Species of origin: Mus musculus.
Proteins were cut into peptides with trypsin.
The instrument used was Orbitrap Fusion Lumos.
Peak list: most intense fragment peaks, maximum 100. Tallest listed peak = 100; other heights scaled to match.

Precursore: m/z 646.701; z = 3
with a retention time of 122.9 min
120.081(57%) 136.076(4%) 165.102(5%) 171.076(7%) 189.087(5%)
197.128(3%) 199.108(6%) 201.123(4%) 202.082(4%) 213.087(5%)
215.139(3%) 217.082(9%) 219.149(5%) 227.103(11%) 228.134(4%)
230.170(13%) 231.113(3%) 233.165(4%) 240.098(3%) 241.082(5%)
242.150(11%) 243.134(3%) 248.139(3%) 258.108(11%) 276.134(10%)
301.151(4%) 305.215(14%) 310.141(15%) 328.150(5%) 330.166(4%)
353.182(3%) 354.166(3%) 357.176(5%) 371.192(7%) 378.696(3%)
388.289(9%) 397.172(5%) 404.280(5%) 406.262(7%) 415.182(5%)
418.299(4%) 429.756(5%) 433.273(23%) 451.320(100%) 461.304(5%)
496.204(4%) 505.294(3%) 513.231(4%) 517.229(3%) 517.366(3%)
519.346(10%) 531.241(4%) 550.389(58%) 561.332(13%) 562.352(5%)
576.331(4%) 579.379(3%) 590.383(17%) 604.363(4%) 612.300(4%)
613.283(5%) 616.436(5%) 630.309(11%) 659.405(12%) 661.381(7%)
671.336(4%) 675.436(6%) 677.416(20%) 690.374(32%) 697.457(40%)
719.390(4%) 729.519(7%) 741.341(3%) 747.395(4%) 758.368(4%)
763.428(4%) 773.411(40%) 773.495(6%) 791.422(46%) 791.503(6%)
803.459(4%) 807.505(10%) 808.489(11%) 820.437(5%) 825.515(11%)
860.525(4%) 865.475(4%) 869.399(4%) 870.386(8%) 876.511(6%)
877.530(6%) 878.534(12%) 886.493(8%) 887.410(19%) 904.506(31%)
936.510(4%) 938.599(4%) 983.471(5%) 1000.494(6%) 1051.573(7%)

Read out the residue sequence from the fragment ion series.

The uncharged mass of the precursor at m/z 646.701 (3+) is 1937.081 Da.

y fragments, read from the C-terminus, starting with one water and one proton (19.018):
y1 451.320: +432.302 = K(+304.21)
y2 550.389: +99.069 = V
y3 697.457: +147.068 = F
y4 825.515: +128.058 = Q
y5 938.599: +113.084 = L/I
MH+ - last y ion: 999.49 = an unread stretch

The b ions, taken from the N-terminus, build up from a proton (1.007):
b2 217.082: +216.075 = possibly D + T, or E + S (order not shown)
b3 330.166: +113.084 = L/I
b5 531.241: +201.075 = possibly N + S (order not shown)
b6 630.309: +99.068 = V
b7 758.368: +128.059 = Q
b8 887.410: +129.042 = E
b9 1000.494: +113.084 = L/I

Sequence with mass gaps: [216.075]L[201.075]VQELLQFVK[+304.2071]. Leu and Ile weigh the same, so both are written L.

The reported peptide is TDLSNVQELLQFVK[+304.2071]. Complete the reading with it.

Gap 216.075 -> TD (216.075)
Gap 201.075 -> SN (201.075)
Its calculated mass is 1937.079 Da, and the precursor gives 1937.081.

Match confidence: very high
Assigned peaks: [(451.320, "y1"), (550.389, "y2"), (697.457, "y3"), (825.515, "y4"), (938.599, "y5"), (217.082, "b2"), (330.166, "b3"), (531.241, "b5"), (630.309, "b6"), (758.368, "b7"), (887.410, "b8"), (1000.494, "b9"), (807.505, "y4-H2O"), (808.489, "y4-NH3"), (513.231, "b5-H2O"), (612.300, "b6-H2O"), (613.283, "b6-NH3"), (741.341, "b7-NH3"), (869.399, "b8-H2O"), (870.386, "b8-NH3"), (983.471, "b9-NH3"), (189.087, "a2"), (301.151, "SNV internal"), (353.182, "QEL-H2O internal"), (357.176, "VQE internal"), (371.192, "QEL internal"), (120.081, "F immonium"), (305.215, "intact tag")]